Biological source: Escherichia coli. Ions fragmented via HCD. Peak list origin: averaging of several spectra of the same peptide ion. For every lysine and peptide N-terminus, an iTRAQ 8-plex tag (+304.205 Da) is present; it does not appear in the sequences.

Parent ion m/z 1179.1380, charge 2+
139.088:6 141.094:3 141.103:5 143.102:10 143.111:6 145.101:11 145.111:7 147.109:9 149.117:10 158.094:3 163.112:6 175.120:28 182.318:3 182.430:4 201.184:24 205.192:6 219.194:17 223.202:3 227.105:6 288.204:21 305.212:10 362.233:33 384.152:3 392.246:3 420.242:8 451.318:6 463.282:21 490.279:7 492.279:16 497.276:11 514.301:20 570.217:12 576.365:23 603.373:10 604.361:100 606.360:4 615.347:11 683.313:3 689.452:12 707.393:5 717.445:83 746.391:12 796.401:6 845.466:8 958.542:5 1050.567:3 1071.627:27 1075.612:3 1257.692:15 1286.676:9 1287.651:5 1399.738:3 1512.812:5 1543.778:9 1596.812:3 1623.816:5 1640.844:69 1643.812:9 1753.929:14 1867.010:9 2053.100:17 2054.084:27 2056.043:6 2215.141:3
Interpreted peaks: 175.120 = y1 | 288.204 = y2 | 514.301 = y4 | 615.347 = y5 | 746.391 = y6 | 845.466 = y7 | 958.542 = y8 | 1071.627 = y9 | 1257.692 = y11 | 1543.778 = y14 | 1640.844 = y15 | 1753.929 = y16 | 1867.010 = y17 | 362.233 = b1 | 604.361 = b3 | 717.445 = b4 | 1286.676 = b10 | 1399.738 = b11 | 1512.812 = b12 | 158.094 = y1-NH3 | 497.276 = y4-NH3 | 1623.816 = y15-NH3 | 463.282 = a2 | 576.365 = a3 | 689.452 = a4 | 227.105 = int PE | 384.152 = int PGND | 570.217 = int PGNDAD | 305.212 = intact tag
Potential peptides:
1. GEILPGNDADLLVMTPELR [almost certain]
PTMs: only the fixed ones
Chemical formula: C96[13C]7H173N26[15N]O33S
Monoisotopic mass: 2356.2615 Da